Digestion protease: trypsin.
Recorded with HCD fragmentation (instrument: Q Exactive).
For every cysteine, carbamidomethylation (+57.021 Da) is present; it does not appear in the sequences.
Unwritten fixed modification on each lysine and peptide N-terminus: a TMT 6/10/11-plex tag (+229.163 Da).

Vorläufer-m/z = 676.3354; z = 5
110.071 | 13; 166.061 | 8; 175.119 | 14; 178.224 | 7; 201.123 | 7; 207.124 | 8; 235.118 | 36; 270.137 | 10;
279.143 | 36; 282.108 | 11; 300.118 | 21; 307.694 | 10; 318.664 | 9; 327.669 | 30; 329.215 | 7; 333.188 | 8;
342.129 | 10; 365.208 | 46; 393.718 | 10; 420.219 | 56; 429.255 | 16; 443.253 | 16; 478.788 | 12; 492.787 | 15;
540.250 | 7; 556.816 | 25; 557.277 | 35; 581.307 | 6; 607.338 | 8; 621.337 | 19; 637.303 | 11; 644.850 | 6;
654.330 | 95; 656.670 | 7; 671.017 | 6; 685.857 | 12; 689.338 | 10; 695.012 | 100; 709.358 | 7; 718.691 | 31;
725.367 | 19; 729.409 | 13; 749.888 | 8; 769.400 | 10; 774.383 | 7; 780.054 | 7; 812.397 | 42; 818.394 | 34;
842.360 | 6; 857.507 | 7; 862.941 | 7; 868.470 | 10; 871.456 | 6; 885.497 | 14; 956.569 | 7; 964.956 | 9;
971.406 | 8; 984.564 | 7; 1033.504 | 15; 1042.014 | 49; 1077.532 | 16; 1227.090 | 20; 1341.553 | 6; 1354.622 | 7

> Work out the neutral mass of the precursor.
From (m/z − 1.00728) × 5 we get 3376.641 Da.

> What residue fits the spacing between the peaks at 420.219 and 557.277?
Gap: 137.058 | Match: histidine (H) | Residue mass: 137.059

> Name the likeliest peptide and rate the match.
1) IRDDGVVQEEQSRPEDAPSDLSAPHSSAR: 0.99

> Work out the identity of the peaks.
m/z 110.071: H immonium
m/z 175.119: y1
m/z 201.123: LS internal
m/z 207.124: PH-CO internal
m/z 235.118: PH internal
m/z 270.137: y5-H2O^2
m/z 279.143: y5^2
m/z 282.108: PSD-H2O internal
m/z 300.118: PSD internal
m/z 307.694: b3^2
m/z 318.664: y6-H2O^2
m/z 327.669: y6^2
m/z 333.188: y3
m/z 342.129: PED internal
m/z 365.208: b4^2
m/z 393.718: b5^2
m/z 420.219: y4
m/z 443.253: b6^2
m/z 492.787: b7^2
m/z 540.250: y5-NH3
m/z 556.816: b8^2
m/z 557.277: y5
m/z 581.307: b13^3
m/z 621.337: b9^2
m/z 637.303: y6-NH3
m/z 654.330: y6
m/z 656.670: b15^3
m/z 685.857: b10^2
m/z 695.012: b16^3
m/z 718.691: b17^3
m/z 725.367: y7
m/z 729.409: b4
m/z 749.888: b11^2
m/z 769.400: b5-NH3
m/z 780.054: b19^3
m/z 812.397: y8
m/z 818.394: b20^3
m/z 857.507: a6
m/z 862.941: b13-NH3^2
m/z 868.470: b6-NH3
m/z 871.456: b13^2
m/z 885.497: b6
m/z 956.569: a7
m/z 984.564: b7
m/z 1033.504: b16-NH3^2
m/z 1042.014: b16^2
m/z 1077.532: b17^2
m/z 1227.090: b20^2

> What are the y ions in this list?
y1, y3, y4, y5, y6, y7 and y8.